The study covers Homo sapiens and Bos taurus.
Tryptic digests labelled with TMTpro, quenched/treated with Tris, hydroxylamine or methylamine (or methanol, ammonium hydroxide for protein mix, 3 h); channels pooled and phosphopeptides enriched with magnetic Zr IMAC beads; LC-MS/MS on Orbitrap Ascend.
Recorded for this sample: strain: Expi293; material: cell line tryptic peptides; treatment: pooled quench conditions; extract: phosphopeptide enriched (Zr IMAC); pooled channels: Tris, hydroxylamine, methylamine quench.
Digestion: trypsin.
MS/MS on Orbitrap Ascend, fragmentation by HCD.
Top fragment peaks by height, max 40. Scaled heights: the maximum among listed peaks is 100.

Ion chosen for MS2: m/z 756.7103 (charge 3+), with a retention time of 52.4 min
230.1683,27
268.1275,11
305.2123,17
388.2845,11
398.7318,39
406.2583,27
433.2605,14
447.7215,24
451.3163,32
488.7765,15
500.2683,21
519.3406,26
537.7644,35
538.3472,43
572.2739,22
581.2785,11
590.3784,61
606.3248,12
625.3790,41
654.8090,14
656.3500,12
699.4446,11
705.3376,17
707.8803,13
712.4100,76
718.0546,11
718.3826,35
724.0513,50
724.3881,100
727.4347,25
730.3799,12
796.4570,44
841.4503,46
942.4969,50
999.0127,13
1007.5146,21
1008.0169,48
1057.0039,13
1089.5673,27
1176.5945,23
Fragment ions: y1 +K(tmtpro) = 451.3163 | y2 +S = 538.3472 | y3 +S = 625.3790 | y4 +S = 712.4100 | y5 +E = 841.4503 | y6 +T = 942.4969 | y7 +F = 1089.5673 | y8 +S = 1176.5945 | b1 +(tmtpro)-T = 406.2583 | b2 +I = 519.3406 | b3 +A = 590.3784 | b4 +H = 727.4347 | b5^2 +S(ph) = 447.7215 | b5-98 = 796.4570 | b5-98^2 = 398.7318 | b7-18^2 = 537.7644 | b8-18^2 = 581.2785 | b9-18^2 = 654.8090 | b10-18^2 = 705.3376 | a4 = 699.4446 | precursor-98^3 = 724.0513 | tag ion = 305.2123 | precursor-98^3 13C = 724.3881
Shortlist:
1. (tmtpro)-TIAHS(ph)PTSFTESSSK(tmtpro) | very strong
PTMs: a TMTpro tag on the N-terminus, phosphorylation on S5 and a TMTpro tag on K15; Bonds covered: 13 of 14; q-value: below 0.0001; Measured neutral mass: 2267.109 Da